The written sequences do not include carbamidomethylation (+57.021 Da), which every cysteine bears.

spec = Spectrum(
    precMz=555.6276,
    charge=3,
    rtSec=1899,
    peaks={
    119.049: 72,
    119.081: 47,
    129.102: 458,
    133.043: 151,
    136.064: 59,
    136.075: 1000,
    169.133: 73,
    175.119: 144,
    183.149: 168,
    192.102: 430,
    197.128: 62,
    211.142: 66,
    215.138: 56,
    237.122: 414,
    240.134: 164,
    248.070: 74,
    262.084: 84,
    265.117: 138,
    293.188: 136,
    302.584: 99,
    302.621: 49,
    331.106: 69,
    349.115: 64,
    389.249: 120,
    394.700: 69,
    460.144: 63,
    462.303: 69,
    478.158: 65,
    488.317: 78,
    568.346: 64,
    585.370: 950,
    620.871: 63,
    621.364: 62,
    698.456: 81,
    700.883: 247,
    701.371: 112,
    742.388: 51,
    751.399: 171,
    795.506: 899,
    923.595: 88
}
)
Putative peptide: YTCSTEKPIPVTIR
Confidence: confident
PTMs: only the fixed ones
Formula: C73H121N19O23S
Explained intensity: 76%
Bonds covered: 10 of 13
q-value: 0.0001
From protein: Peptidase metallopeptidase domain-containing protein (ASPBRDRAFT_36076, A0A1L9UZ32)
Organism: Aspergillus brasiliensis
Measured neutral mass: 1663.861 Da
Matched peaks:
| m/z | ion |
|---|---|
| 133.043 | imm. C(cam) |
| 136.075 | imm. Y |
| 169.133 | int. PV-CO |
| 175.119 | y1 |
| 183.149 | int. PI-CO |
| 197.128 | int. PV |
| 211.142 | int. PI |
| 215.138 | int. TI |
| 237.122 | a2 |
| 248.070 | int. CS |
| 262.084 | int. TC |
| 265.117 | b2 |
| 293.188 | y5++ |
| 331.106 | int. TCS-H2O |
| 349.115 | int. TCS |
| 389.249 | y3 |
| 462.303 | y8++ |
| 478.158 | int. CSTE |
| 488.317 | y4 |
| 568.346 | y5-NH3 |
| 585.370 | y5 |
| 620.871 | y11++ |
| 698.456 | y6 |
| 700.883 | y12++ |
| 751.399 | y13++ |
| 795.506 | y7 |
| 923.595 | y8 |

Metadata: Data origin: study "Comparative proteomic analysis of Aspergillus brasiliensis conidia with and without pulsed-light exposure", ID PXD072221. Organism of origin: Aspergillus brasiliensis CBS 101740. The sample: strain: CBS 101740; material: conidia; treatment: untreated control; dose: 0 J/cm2. Digestion: trypsin. The measurements were made on Q Exactive HF.